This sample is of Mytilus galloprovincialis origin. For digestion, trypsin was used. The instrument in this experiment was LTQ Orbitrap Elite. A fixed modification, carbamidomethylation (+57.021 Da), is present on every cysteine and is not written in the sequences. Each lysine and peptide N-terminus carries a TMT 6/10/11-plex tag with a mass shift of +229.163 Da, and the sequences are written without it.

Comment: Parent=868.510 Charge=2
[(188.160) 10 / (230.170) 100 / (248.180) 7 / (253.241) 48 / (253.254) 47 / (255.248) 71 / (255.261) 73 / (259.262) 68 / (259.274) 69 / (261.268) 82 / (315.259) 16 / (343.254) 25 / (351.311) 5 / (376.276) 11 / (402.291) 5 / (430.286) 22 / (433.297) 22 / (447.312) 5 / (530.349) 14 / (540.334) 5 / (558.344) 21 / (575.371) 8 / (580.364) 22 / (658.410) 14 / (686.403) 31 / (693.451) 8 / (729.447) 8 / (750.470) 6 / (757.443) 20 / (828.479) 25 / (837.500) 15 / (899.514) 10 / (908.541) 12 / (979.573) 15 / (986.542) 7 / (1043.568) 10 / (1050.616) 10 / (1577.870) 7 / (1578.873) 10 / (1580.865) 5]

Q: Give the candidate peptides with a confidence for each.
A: LSQQAAASGLFGK
Estimated confidence: 99%

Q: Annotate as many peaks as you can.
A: 230.170 intact tag, 315.259 a(1), 343.254 b(1), 376.276 y(1), 402.291 a(2), 430.286 b(2), 433.297 y(2), 530.349 a(3), 540.334 b(3)-H2O, 558.344 b(3), 580.364 y(3), 658.410 a(4), 686.403 b(4), 693.451 y(4), 729.447 a(5), 750.470 y(5), 757.443 b(5), 828.479 b(6), 837.500 y(6), 899.514 b(7), 908.541 y(7), 979.573 y(8), 986.542 b(8), 1043.568 b(9), 1050.616 y(9)

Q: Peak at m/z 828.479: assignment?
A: That's b(6) at m/z 828.479, in other words the first 6 residues (LSQQAA), charge 1+.

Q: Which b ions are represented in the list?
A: b1, b2, b3, b4, b5, b6, b7, b8 and b9.